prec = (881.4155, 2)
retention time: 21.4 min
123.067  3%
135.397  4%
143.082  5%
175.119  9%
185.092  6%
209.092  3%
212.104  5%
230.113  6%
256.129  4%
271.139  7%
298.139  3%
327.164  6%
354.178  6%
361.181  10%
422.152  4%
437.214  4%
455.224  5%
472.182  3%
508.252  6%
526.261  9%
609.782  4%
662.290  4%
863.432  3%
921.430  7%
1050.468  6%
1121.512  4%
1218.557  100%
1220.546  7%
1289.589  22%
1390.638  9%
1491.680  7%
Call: AAQTTAPAESTASVDADR
Match confidence: high
Other possibilities: none
PTMs: none
Elemental formula: C70H116N22O31
Precursor mass error: -0.7 ppm
Share of listed intensity explained: 80%
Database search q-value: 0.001
Residues whose order the peaks leave open: S10-D15, A16-D17
Identified fragments: 1218.557 is y12, 1289.589 is y13, 361.181 is y3, 1390.638 is y14, 175.119 is y1, 526.261 is b6-H2O, 1491.680 is y15, 921.430 is y9, 271.139 is b3, 354.178 is b4-H2O, 1050.468 is y10, 230.113 is QT internal, 212.104 is QT-H2O internal, 455.224 is b5-H2O, 143.082 is b2, 1121.512 is y11, 609.782 is y12^2, 298.139 is PAE internal

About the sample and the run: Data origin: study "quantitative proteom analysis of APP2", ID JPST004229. Material from Arabidopsis thaliana was analysed. Protein cleavage by trypsin. The measurements used Orbitrap Exploris 480 as the mass spectrometer and HCD for fragmentation.